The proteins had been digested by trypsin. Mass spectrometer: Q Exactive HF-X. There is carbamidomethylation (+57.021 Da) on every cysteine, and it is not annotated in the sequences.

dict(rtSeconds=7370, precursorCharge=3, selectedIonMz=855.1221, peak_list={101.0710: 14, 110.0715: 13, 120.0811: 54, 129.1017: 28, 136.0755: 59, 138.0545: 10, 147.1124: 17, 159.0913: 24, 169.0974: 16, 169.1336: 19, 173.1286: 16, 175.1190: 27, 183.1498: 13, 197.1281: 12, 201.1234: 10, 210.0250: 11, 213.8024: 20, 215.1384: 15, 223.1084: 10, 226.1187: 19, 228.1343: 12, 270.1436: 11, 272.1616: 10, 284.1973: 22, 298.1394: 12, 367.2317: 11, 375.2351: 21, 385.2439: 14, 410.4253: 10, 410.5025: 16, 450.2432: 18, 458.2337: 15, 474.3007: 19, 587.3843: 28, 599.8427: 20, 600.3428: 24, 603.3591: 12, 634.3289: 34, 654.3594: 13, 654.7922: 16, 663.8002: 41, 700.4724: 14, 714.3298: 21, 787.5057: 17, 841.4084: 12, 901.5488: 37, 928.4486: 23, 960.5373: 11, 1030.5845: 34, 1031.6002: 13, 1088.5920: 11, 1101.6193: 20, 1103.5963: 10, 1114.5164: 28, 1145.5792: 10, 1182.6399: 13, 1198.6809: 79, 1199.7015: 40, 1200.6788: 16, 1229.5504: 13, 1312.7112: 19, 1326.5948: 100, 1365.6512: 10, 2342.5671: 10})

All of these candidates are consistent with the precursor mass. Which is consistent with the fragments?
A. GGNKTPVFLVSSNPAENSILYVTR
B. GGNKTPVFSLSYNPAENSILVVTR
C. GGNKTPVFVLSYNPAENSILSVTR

Select B (GGNKTPVFSLSYNPAENSILVVTR).

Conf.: 99%
Peak identities: imm. F 120.0811 | imm. Y 136.0755 | y1 175.1190 | int(PAE) 298.1394 | y3 375.2351 | y7-H2O 2+ 385.2439 | b5 458.2337 | y4 474.3007 | y5 587.3843 | y11 2+ 599.8427 | y11 2+ 13C 600.3428 | b7 654.3594 | y6 700.4724 | y7 787.5057 | y8 901.5488 | y9 1030.5845 | b11 1088.5920 | y10 1101.6193 | y11 1198.6809 | y12 1312.7112
Probably mixed in: LGLTPDGESYLDQFR, 2+, precursor 855.92. Ions: b3 284.1973 | y3 450.2432 | y7 928.4486 | y9 1114.5164 | y10 1229.5504 | y11 1326.5948